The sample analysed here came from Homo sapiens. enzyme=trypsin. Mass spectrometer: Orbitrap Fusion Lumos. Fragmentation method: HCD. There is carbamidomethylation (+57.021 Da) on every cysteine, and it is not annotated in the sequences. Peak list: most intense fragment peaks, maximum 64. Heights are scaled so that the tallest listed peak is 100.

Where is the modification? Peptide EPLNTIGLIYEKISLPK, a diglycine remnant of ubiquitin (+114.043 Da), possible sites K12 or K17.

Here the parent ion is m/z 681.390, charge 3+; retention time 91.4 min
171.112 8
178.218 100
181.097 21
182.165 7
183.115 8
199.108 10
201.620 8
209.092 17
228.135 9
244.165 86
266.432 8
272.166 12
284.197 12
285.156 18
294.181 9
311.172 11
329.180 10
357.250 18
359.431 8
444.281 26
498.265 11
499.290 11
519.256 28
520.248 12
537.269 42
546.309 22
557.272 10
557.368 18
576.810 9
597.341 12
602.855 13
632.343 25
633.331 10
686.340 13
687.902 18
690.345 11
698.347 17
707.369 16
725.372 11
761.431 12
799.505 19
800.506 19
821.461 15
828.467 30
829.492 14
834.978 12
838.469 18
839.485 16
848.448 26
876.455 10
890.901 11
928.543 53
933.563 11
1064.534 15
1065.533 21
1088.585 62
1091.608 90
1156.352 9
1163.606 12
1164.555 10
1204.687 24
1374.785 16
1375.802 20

Localization to K12 is in line with y2 at 244.165, y4 at 444.281 and y5 at 557.368; localization to K17 is not. The modification is on K12: EPLNTIGLIYEK(+114.04)ISLPK.

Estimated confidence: very strong
Peak annotations: int IG 171.112, a2 199.108, b2-H2O 209.092, int LN 228.135, y2 244.165, int IGL 284.197, int LNT-H2O 311.172, int LNT 329.180, y3 357.250, y4 444.281, b5-H2O 537.269, y8++ 546.309, y5 557.368, y9++ 602.855, y11++ 687.902, b7-H2O 707.369, b7 725.372, y6 799.505, y6 iso1 800.506, b8 838.469, y7 928.543, y8 1091.608, y9 1204.687, y11 1374.785